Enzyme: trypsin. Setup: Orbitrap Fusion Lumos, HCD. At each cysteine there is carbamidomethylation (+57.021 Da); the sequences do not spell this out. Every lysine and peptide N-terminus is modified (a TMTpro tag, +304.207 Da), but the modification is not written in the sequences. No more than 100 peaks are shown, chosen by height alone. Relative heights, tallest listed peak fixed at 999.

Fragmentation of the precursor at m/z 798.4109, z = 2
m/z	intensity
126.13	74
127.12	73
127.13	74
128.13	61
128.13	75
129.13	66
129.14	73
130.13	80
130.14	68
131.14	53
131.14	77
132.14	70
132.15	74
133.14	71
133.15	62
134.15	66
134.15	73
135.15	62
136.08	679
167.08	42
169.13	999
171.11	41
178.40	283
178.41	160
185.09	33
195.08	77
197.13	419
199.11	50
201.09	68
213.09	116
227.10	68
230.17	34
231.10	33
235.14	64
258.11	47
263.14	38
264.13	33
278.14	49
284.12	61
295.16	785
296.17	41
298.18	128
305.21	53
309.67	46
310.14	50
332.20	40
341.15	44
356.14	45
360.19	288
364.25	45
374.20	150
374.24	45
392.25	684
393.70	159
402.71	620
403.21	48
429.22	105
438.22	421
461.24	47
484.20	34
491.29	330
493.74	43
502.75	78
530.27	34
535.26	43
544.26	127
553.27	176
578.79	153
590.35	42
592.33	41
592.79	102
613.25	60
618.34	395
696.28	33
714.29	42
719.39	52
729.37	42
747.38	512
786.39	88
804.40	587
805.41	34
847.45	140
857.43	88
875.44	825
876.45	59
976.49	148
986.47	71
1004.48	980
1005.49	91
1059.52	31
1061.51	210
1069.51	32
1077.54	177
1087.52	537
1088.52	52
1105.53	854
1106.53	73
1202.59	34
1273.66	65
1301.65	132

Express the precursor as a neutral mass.
Mass (neutral) 1594.807 Da, computed as (m/z − 1.00728) × 2.

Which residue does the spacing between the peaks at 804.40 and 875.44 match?
The interval measures 71.04 and matches alanine (A), residue mass 71.04.

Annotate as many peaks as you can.
y2+ +YL at 295.16, y4+ +PV at 491.29, y5+ +T at 592.33, b1+ +S at 392.25, b3+ +PE at 618.34, b4+ +E at 747.38, b5+ +G at 804.40, b6+ +A at 875.44, b7+ +E at 1004.48, b8+ +T at 1105.53, b9+ +P at 1202.59, b10+ +V at 1301.65, b4-H2O+ at 729.37, b5-H2O+ at 786.39, b6-H2O+ at 857.43, b7-H2O+ at 986.47, b8-H2O+ at 1087.52, a1+ at 364.25, a3+ at 590.35, a4+ at 719.39, a6+ at 847.45, a7+ at 976.49, a8+ at 1077.54, a10+ at 1273.66, internal-PV-CO at 169.13, internal-TP-CO at 171.11, internal-PV at 197.13, internal-TP at 199.11, internal-AE at 201.09, internal-ET-H2O at 213.09, internal-PE at 227.10, internal-ET at 231.10, internal-VY-CO at 235.14, internal-EGA at 258.11, internal-VY at 263.14, internal-TPV at 298.18, internal-PEE at 356.14, internal-PVY at 360.19, internal-TPVY at 461.24, internal-PEEGA at 484.20, internal-PEEGAE at 613.25, immonium Y at 136.08, intact tag at 305.21, tag reporter at 126.13, tag reporter at 127.12, tag reporter at 127.13, tag reporter at 128.13, tag reporter at 128.13, tag reporter at 129.13, tag reporter at 129.14, tag reporter at 130.13, tag reporter at 130.14, tag reporter at 131.14, tag reporter at 131.14, tag reporter at 132.14, tag reporter at 132.15, tag reporter at 133.14, tag reporter at 133.15, tag reporter at 134.15, tag reporter at 134.15, tag reporter at 135.15, y2+ 13C at 296.17, b5+ 13C at 805.41, b6+ 13C at 876.45, b7+ 13C at 1005.49, b8-H2O+ 13C at 1088.52, b8+ 13C at 1106.53

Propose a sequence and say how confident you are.
SPEEGAETPVYL
Confidence: confident
Could also be: -

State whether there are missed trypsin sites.
No site was missed.

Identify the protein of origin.
Carbonyl reductase [NADPH] 1 (CBR1, P16152), residues 243 to 254.

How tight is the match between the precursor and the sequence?
Since the calculated m/z is 798.4098, the error works out to +1.3 ppm.

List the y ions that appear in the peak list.
y2, y4 and y5.